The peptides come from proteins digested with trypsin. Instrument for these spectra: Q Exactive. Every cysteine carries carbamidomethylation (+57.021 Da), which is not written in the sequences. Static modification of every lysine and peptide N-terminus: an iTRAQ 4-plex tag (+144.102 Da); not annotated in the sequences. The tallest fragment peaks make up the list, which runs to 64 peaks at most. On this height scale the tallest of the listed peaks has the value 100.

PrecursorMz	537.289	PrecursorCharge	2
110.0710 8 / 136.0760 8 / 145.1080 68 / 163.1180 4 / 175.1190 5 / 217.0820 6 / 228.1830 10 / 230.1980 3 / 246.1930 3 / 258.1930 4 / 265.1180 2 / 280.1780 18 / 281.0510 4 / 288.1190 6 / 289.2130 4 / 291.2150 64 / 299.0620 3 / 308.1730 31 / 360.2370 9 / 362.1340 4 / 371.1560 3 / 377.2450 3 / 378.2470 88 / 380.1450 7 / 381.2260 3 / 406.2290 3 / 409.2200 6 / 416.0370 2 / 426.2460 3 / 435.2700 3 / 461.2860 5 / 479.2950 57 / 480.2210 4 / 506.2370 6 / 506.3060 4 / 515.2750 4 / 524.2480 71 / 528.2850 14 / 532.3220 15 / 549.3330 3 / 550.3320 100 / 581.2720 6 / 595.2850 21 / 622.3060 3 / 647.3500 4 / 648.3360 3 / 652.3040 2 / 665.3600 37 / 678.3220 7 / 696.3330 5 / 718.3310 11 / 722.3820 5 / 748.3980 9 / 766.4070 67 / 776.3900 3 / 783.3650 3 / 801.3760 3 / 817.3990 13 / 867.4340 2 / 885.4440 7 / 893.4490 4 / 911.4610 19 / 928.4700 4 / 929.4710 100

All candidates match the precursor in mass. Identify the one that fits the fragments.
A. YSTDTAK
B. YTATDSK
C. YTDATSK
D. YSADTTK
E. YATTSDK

Option C: YTDATSK. Ion types: b and y; matched: 4 for A, 8 for B, 12 for C, 5 for D and 4 for E.

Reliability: 99%
Assignments: y1 291.2150 | y2 378.2470 | y3 479.2950 | y4 550.3320 | y5 665.3600 | y6 766.4070 | b1 308.1730 | b2 409.2200 | b3 524.2480 | b4 595.2850 | b5 696.3330 | b6 783.3650 | y2-H2O 360.2370 | y3-H2O 461.2860 | y4-H2O 532.3220 | y5-H2O 647.3500 | y5-NH3 648.3360 | y6-H2O 748.3980 | b3-H2O 506.2370 | b5-H2O 678.3220 | a1 280.1780 | a2 381.2260 | precursor-H2O^2 528.2850 | int. TD 217.0820 | int. TDA 288.1190 | imm Y 136.0760 | tag ion 145.1080